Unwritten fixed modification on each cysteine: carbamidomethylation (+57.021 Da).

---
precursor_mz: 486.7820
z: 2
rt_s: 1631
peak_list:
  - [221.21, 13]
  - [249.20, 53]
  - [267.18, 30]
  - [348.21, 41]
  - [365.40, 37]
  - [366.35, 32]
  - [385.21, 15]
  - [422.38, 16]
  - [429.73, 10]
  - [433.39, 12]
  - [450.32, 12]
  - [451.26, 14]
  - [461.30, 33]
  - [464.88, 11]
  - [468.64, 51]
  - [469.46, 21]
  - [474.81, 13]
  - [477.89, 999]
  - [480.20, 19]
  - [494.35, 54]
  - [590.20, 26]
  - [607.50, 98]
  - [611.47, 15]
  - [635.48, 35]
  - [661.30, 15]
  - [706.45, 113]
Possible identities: {"EHVIEALR(+6.02)": "99%"}
PTMs: a heavy SILAC label on R8
Formula: C36[13C]6H71N13O13
Calculated mass: 971.5496 Da
Precursor error: -0.1 ppm
Matched intensity: 82%
Bond coverage: 4 of 7
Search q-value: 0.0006
Precursor neutral mass: 971.549 Da
Peak annotations:
477.89 → p-18(2+)
706.45 → y6
607.50 → y5
494.35 → y4
249.20 → b2-18
348.21 → b3-18
365.40 → y3
461.30 → b4-18
267.18 → b2

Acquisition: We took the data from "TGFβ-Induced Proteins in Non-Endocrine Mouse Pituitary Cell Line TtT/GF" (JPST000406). Species of origin: Mus musculus. Sample conditions: strain: TtT/GF; material: cultured cells; silac mix: vehicle (light) and SB431542 TGFβ receptor I inhibitor (heavy); fraction: fraction 8. The digestion used trypsin. Run on LTQ Orbitrap. Low-resolution MS/MS; allow 0.5 m/z on fragment masses.